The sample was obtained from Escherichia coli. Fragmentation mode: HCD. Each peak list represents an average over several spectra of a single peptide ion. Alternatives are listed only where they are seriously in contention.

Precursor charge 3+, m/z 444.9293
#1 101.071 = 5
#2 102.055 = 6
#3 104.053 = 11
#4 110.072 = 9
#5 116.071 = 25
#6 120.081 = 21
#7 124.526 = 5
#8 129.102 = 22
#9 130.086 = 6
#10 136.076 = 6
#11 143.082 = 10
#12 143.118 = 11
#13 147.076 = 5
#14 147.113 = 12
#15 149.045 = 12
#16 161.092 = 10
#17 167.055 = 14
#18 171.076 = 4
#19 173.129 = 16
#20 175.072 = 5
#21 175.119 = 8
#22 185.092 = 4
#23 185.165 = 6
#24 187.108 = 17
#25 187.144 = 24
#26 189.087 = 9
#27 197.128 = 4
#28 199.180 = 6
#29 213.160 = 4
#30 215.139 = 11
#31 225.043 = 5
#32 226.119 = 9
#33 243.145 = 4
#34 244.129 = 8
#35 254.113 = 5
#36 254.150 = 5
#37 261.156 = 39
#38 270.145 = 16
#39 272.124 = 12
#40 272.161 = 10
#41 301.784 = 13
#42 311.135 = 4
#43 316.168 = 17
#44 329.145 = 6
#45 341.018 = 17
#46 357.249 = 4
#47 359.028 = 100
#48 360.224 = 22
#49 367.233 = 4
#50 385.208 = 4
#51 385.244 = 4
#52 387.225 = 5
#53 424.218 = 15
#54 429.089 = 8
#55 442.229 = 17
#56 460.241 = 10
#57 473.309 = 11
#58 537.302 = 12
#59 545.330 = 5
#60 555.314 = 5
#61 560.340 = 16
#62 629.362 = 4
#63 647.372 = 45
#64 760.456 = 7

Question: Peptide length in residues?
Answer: Residues: 13.

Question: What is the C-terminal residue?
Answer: Lysine, written K.

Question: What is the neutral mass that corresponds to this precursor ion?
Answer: 1331.766 Da, calculated as (m/z − 1.00728) × 3.

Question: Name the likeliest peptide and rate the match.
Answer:
1. STTIGIISSLVNK (0.99)

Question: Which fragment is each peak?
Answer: y1-H2O (129.102), y1-NH3 (130.086), y1 (147.113), a2 (161.092), b2-H2O (171.076), b2 (189.087), y2-H2O (243.145), y2-NH3 (244.129), y2 (261.156), b3-H2O (272.124), y5-NH3++ (272.161), y3 (360.224), b4-H2O (385.208), int. TIGI (385.244), int. SSLV (387.225), b5-H2O (442.229), b5 (460.241), y4 (473.309), b6-H2O (555.314), y5 (560.340), y6-H2O (629.362), y6 (647.372), y7 (760.456)

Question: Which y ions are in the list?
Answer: y1, y2, y3, y4, y5, y6 and y7.

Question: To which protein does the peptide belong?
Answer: Uncharacterized ABC transporter ATP-binding protein YadG (yadG, P36879), residues 45 to 57.